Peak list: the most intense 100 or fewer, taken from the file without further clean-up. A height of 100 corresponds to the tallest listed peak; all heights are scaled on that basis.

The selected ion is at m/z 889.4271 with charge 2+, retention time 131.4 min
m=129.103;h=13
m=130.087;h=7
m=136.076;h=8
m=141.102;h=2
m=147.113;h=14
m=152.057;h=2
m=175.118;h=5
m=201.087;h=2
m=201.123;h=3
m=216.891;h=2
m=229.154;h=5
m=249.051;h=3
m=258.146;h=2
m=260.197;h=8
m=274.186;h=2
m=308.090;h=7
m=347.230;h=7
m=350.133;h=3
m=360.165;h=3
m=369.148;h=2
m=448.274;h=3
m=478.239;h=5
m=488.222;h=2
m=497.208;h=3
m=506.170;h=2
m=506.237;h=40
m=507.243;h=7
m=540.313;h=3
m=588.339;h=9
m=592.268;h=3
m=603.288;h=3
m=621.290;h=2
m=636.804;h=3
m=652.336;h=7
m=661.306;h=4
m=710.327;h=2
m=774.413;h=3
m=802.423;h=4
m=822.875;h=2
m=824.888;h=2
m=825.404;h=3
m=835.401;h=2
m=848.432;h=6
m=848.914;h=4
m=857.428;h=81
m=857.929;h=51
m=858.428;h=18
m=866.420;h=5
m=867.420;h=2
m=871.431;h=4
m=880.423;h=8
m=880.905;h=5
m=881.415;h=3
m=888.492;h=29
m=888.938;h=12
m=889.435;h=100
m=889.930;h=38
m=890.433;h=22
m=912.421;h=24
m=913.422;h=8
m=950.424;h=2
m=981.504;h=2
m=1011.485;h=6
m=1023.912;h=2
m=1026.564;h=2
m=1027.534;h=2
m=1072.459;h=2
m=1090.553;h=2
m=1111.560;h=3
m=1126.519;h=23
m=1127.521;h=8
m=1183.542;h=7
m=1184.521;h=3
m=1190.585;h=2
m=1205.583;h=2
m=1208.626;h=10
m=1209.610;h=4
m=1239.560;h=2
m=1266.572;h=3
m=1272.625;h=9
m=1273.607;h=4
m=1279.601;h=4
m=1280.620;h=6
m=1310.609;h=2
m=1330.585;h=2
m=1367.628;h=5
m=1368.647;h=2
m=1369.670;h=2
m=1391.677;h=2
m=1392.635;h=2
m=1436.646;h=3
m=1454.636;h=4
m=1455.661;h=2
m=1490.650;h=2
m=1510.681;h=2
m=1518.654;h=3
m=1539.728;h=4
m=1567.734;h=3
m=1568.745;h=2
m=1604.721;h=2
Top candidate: [+42.0106]-SYGRPPPDVDGM[+15.9949]TSLK
Chance of being right: 0.99
Also possible: none in contention
PTMs: acetylation on the N-terminus and oxidation on M12; Calculated mass: 1776.8353 Da; Matched intensity: 55%; Cleavages seen: 12 of 15; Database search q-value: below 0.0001; Protein match: Serine/arginine-rich splicing factor 2 (srsf2b, Q6NZT9); Position in protein: 2-17; Residues the ladder does not order: Y2-G3, P6-D8
Labelled peaks: y(1)-H2O = 129.10 | y(1)-NH3 = 130.09 | Y immonium = 136.08 | y(1) = 147.11 | int(SL) = 201.12 | y(2) = 260.20 | y(3) = 347.23 | b(3) = 350.13 | y(4) = 448.27 | a(4) = 478.24 | b(4)-H2O = 488.22 | b(4) = 506.24 | b(4) M+1 = 507.24 | y(6)-CH4SO = 588.34 | b(11)++ = 592.27 | b(5) = 603.29 | int(PPPDVD) = 621.29 | y(12)++ = 636.80 | y(6) = 652.34 | y(15)++ = 824.89 | y(8)-H2O = 848.43 | precursor-CH4SO++ = 857.43 | precursor-CH4SO++ M+1 = 857.93 | precursor-CH4SO++ M+2 = 858.43 | y(8) = 866.42 | y(8) M+1 = 867.42 | precursor-H2O++ = 880.42 | precursor-NH3++ = 880.91 | b(8) = 912.42 | b(8) M+1 = 913.42 | b(9) = 1011.49 | y(11)-CH4SO = 1111.56 | b(10) = 1126.52 | b(10) M+1 = 1127.52 | b(11) = 1183.54 | b(12)-CH4SO = 1266.57 | y(12) = 1272.63 | b(12) = 1330.59 | b(13)-CH4SO = 1367.63 | a(14) = 1490.65 | b(14) = 1518.65 | b(15)-CH4SO = 1567.73 | b(15)-CH4SO M+1 = 1568.75

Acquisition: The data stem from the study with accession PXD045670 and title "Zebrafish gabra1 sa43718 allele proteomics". The material is from Danio rerio. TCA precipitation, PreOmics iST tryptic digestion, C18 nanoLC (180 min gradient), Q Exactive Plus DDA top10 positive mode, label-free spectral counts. Sample conditions: material: whole brain homogenate. Protein digestion was performed with trypsin.